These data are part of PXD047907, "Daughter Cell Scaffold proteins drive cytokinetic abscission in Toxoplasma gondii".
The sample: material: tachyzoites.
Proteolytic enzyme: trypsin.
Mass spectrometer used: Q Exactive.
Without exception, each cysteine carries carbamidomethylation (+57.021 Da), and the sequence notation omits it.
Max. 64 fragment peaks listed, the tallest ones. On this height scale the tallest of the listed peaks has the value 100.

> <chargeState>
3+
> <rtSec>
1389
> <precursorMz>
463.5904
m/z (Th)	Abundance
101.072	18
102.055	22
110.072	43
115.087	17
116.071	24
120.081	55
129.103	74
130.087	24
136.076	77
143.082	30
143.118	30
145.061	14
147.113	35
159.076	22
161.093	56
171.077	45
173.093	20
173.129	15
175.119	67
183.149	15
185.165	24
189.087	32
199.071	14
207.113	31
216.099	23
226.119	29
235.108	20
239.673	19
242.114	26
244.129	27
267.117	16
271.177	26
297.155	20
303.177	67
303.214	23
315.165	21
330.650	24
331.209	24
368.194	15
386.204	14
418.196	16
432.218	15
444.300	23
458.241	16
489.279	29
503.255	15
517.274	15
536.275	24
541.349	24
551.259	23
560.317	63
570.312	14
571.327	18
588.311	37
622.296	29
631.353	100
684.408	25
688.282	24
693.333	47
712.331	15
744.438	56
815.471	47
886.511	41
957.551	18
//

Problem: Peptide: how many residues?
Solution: The peptide is 15 residues long.

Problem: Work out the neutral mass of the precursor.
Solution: 1387.749 Da, from (m/z − 1.00728) × 3.

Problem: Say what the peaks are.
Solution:
147.113: y1
303.214: y2
489.279: y4
560.317: y5
631.353: y6
744.438: y7
815.471: y8
886.511: y9
957.551: y10
189.087: b2
129.103: y1-H2O
130.087: y1-NH3
171.077: b2-H2O
242.114: b3-H2O
161.093: a2
226.119: int. AAT-H2O
244.129: int. AAT
315.165: int. AATA

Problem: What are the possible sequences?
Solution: TSAATAAALAAADRK
P(correct): 99%